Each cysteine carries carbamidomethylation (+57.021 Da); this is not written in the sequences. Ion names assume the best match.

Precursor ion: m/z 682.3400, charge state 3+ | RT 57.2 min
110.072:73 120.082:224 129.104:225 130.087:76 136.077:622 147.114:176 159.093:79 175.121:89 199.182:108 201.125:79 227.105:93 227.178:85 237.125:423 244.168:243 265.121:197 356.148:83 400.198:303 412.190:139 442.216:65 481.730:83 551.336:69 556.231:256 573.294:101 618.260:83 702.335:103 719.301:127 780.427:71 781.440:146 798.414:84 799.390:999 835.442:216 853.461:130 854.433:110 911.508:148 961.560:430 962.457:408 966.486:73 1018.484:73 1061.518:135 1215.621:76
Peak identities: 147.114 is y1 +K | 244.168 is y2 +P | 573.294 is y5 +EAE | 702.335 is y6 +E | 799.390 is y7 +P | 400.198 is y7++ | 962.457 is y8 +Y | 481.730 is y8++ | 1061.518 is y9 +V | 265.121 is b2 +TY | 412.190 is b3 +F | 853.461 is b8 | 129.104 is y1-H2O | 130.087 is y1-NH3 | 835.442 is b8-H2O | 966.486 is b9-H2O | 237.125 is a2 | 227.105 is internal PE | 356.148 is internal PEE | 556.231 is internal PEEAE | 120.082 is Imm-F | 136.077 is Imm-Y
Suggested sequence: TYFIVGTAMVYPEEAEPK (99%)
Chemical formula: C95H141N19O29S
Theoretical neutral mass: 2043.9863 Da
Error: +5.8 ppm
Cleavages seen: 10 of 17
Residues the ladder does not order: T1-Y2, I4-A8, E14-E16

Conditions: Sample origin: Homo sapiens. Fragmentation was carried out by HCD.